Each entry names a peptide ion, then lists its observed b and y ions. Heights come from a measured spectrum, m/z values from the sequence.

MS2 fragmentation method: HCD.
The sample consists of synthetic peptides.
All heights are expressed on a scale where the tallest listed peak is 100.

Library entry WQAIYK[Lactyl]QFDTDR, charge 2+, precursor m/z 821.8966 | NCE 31
175.119	42	y1
290.146	5	y2
315.145	87	b2
386.182	72	b3
391.194	30	y3
491.235	2	y7++
499.266	6	b4
506.221	17	y4
572.767	5	y8++
653.289	18	y5
662.330	3	b5
728.857	1	y11++
781.348	36	y6
862.446	1	b6
981.464	38	y7
990.504	1	b7
1137.573	1	b8
1144.527	91	y8
1257.611	44	y9
1328.648	100	y10
1456.707	7	y11
1468.674	1	b11

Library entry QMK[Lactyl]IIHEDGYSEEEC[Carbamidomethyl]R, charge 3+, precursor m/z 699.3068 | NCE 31
175.119	100	y1
260.106	30	b2
460.222	6	b3
515.201	11	y8++
562.774	9	b9++
573.307	4	b4
687.822	2	b11++
1029.394	47	y8
1287.604	5	b10

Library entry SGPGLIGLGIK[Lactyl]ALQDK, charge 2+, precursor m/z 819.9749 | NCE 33
145.061	1	b2
147.113	10	y1
242.114	2	b3
262.140	11	y2
299.135	20	b4
390.198	9	y3
412.219	34	b5
503.282	18	y4
525.303	9	b6
574.320	24	y5
582.325	5	b7
695.409	4	b8
747.948	7	y14++
752.430	1	b9
774.436	22	y6
887.520	8	y7
944.541	48	y8
1057.625	13	y9
1114.647	100	y10
1227.731	52	y11
1340.815	5	y12
1397.836	6	y13

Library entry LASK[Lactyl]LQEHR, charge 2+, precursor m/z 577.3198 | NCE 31
175.119	38	y1
185.128	64	b2
272.160	8	b3
312.178	51	y2
341.685	1	y5++
421.735	1	b7++
441.220	33	y3
441.743	19	y6++
472.277	12	b4
485.259	81	y7++
520.778	43	y8++
569.279	66	y4
585.361	4	b5
682.363	100	y5
713.419	3	b6
842.462	6	b7
882.479	26	y6
969.511	88	y7
979.521	3	b8
1040.548	24	y8

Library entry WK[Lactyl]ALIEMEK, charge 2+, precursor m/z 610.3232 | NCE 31
147.113	26	y1
276.155	17	y2
387.203	29	b2
407.196	22	y3
458.240	17	b3
517.284	4	y8++
536.238	25	y4
571.324	8	b4
649.323	22	y5
684.408	2	b5
762.407	23	y6
813.451	4	b6
833.444	100	y7
944.491	1	b7
1033.560	37	y8

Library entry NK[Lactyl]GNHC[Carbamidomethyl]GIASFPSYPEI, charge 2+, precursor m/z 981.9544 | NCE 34
132.102	1	y1
261.145	10	y2
315.166	9	b2
358.197	100	y3
372.188	2	b3
486.231	3	b4
521.261	10	y4
623.290	16	b5
705.345	6	y6
721.828	1	b13++
783.320	1	b6
840.342	11	b7
852.414	1	y7

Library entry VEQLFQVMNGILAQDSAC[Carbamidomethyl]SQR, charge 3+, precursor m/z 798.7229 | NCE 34
175.119	19	y1
229.118	19	b2
303.178	6	y2
357.177	43	b3
390.210	20	y3
470.261	11	b4
476.201	3	y8++
550.240	30	y4
617.329	12	b5
621.277	30	y5
708.309	77	y6
745.388	18	b6
823.336	87	y7
844.456	21	b7
951.395	72	y8
975.497	5	b8
1022.432	100	y9
1135.516	82	y10
1146.561	37	b10
1248.600	5	y11
1259.645	4	b11
1305.622	9	y12
1419.665	6	y13
1550.705	6	y14
1649.773	2	y15

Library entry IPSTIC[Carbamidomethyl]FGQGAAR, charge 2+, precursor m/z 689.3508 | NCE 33
175.119	11	y1
211.144	12	b2
246.156	3	y2
298.176	4	b3
317.193	1	y3
374.215	9	y4
399.224	11	b4
433.701	5	y8++
490.243	2	y9++
502.273	4	y5
512.308	1	b5
559.295	28	y6
632.809	39	y12++
706.363	38	y7
819.407	1	b7
866.394	100	y8
979.478	35	y9
1080.526	35	y10
1132.546	2	b11
1167.557	67	y11
1264.610	20	y12

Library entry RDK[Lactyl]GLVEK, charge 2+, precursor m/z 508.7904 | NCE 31
147.113	100	y1
265.140	4	b4++
272.135	14	b2
273.168	1	y5++
276.155	48	y2
321.682	5	b5++
375.224	13	y3
435.738	1	b7++
472.251	4	b3
488.308	2	y4
529.273	31	b4
545.329	2	y5
642.357	71	b5
741.425	97	b6
745.445	4	y6
860.472	1	y7
870.468	75	b7